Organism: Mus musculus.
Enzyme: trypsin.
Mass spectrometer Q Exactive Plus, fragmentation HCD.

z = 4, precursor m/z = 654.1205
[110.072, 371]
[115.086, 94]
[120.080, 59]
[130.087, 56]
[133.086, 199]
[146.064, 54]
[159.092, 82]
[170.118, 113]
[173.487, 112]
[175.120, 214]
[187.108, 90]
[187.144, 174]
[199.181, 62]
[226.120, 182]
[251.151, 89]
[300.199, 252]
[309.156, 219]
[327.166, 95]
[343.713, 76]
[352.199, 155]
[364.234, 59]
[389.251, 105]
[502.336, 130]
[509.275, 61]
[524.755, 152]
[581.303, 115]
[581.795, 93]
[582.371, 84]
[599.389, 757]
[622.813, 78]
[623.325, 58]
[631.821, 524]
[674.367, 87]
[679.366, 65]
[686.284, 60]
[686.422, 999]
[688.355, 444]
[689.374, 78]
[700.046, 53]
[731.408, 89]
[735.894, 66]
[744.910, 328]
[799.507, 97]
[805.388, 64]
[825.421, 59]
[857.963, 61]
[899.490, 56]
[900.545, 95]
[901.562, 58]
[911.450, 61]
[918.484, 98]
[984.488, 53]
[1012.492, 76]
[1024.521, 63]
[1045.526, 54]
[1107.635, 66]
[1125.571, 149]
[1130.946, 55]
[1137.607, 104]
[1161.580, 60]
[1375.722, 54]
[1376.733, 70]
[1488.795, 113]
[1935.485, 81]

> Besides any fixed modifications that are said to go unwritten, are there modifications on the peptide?
Yep: hydroxyisobutyrylation on K21.

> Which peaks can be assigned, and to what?
175.120 → y1 +R
389.251 → y2 +K(hib)
502.336 → y3 +L
599.389 → y4 +P
300.199 → y4++
686.422 → y5 +S
343.713 → y5++
799.507 → y6 +L
900.545 → y7 +T
352.199 → b3 +TLH
1012.492 → b9
1125.571 → b10 +L
631.821 → b11++ +H
1375.722 → b12 +L
688.355 → b12++
1488.795 → b13 +I
744.910 → b13++
582.371 → y4-NH3
1107.635 → y9-H2O
622.813 → b11-H2O++
679.366 → b12-H2O++
735.894 → b13-H2O++
187.144 → a2
984.488 → a9
226.120 → internal-PQ
251.151 → internal-LH
309.156 → internal-PQT-H2O
327.166 → internal-PQT
364.234 → internal-LHL
110.072 → H immonium
159.092 → W immonium
1376.733 → b12 M+1

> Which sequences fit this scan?
TLHTTASNWLHLIPQTLSPLK(hib)R
Confidence in the match: good

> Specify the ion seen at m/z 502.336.
Peak at m/z 502.336, assigned y3: the last 3 residues (LKR), charge 1+.

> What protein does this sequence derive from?
Cytoplasmic dynein 1 heavy chain 1 (Dync1h1, Q9JHU4), residues 4377 to 4398.

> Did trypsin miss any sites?
Missed cleavages: none.